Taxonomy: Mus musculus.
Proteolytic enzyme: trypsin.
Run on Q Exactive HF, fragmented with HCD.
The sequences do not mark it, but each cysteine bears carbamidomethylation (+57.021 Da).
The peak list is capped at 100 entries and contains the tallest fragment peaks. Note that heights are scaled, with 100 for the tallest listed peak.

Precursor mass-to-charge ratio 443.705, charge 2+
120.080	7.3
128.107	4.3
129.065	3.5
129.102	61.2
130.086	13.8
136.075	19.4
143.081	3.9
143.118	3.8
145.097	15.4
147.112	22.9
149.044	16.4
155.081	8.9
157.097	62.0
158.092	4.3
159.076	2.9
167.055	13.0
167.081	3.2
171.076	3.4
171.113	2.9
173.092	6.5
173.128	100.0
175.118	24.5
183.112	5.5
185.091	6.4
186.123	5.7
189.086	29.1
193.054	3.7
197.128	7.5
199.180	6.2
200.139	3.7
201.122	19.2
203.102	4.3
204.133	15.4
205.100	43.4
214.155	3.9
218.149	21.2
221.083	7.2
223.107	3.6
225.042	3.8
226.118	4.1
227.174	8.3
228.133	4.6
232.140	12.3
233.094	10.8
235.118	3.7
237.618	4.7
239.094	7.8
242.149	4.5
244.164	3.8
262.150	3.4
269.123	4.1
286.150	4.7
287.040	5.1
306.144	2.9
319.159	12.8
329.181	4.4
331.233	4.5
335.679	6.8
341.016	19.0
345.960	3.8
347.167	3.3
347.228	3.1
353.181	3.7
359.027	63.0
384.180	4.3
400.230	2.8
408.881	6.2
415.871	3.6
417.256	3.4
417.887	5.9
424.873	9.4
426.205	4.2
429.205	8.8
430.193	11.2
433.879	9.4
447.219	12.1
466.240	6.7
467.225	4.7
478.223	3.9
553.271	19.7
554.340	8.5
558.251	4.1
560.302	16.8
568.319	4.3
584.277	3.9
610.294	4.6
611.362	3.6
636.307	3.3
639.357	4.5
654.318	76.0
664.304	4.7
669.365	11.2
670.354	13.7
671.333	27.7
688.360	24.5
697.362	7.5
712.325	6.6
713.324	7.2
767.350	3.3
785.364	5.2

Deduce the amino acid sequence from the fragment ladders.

The precursor m/z of 443.705 at charge 2+ translates to a neutral mass of 885.395 Da.

The y ions, taken from the C-terminus, build up from water plus a proton (19.018):
y1 175.118: +156.100 = R
y3 466.240: +291.122 = a gap consistent with Q + Y
y4 553.271: +87.031 = S
y5 654.318: +101.047 = T
y6 785.364: +131.046 = M
Between the last y ion and the whole peptide (MH+): 101.04 = T

From these steps alone: TMTS[gap 291.122]R.

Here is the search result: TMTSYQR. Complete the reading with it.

YQ accounts for the 291.122 gap (calc. 291.122).
Total: 885.401 Da calculated, 885.395 Da from the precursor.

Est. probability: 99%
What each peak is: 136.075 = Y immonium, 158.092 = y1-NH3, 175.118 = y1, 205.100 = a2, 233.094 = b2, 286.150 = y2-NH3, 306.144 = a3, 384.180 = y6-H2O 2+, 466.240 = y3, 553.271 = y4, 636.307 = y5-H2O, 654.318 = y5, 767.350 = y6-H2O, 785.364 = y6